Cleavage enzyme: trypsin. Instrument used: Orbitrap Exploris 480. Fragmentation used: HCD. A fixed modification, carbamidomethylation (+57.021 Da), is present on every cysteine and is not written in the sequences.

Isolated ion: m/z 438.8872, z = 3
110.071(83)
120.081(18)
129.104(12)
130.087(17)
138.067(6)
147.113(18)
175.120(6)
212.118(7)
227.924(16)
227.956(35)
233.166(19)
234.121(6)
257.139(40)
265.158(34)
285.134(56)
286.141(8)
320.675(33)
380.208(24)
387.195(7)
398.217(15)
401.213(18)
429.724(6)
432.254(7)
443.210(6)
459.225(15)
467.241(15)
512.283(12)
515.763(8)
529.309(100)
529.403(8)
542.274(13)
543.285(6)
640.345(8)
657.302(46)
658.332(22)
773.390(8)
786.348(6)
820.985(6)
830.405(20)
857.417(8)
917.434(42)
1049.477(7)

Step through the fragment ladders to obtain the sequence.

Precursor m/z 438.8872, charge 3+, neutral mass 1313.640 Da.

Take water plus a proton (19.018) as the start and read the y series from the C-terminus:
y1 147.113: +128.095 = K
y3 432.254: +285.141 = possibly E + R, or V + W (order not shown)
y4 529.309: +97.055 = P
y6 773.390: +244.081 = possibly D + E, or M(+15.99) + P (order not shown)
y7 830.405: +57.015 = G
y8 917.434: +87.029 = S
The last y ion falls 397.21 short of MH+, which corresponds to a gap, not read here

The b-ion series, read from the N-terminus, with a start of 1.007 (one proton):
b2 285.134: +284.127 = possibly F + H (order not shown)
b3 398.217: +113.083 = L/I
b5 542.274: +144.057 = possibly G + S (order not shown)
b6 657.302: +115.028 = D
b7 786.348: +129.046 = E

Reading, N- to C-terminus: <284.127>LSGDEP<285.141>K (unresolved stretches are given as masses). L is written for L/I.

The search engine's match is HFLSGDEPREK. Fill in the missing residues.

- HF: calculated 284.127, observed 284.127
- RE: calculated 285.144, observed 285.141
Whole peptide: calculated 1313.636 Da, measured 1313.640.

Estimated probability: 99%
Assigned peaks: 110.07 is H immonium, 120.08 is F immonium, 129.10 is y1-H2O, 130.09 is y1-NH3, 147.11 is y1, 234.12 is b4-H2O^2, 257.14 is a2, 265.16 is y4^2, 285.13 is b2, 320.68 is y5-H2O^2, 380.21 is b3-H2O, 387.20 is y6^2, 398.22 is b3, 432.25 is y3, 459.23 is y8^2, 467.24 is b4-H2O, 512.28 is y4-NH3, 515.76 is y9^2, 529.31 is y4, 542.27 is b5, 640.35 is y5-H2O, 657.30 is b6, 773.39 is y6, 786.35 is b7, 830.41 is y7, 917.43 is y8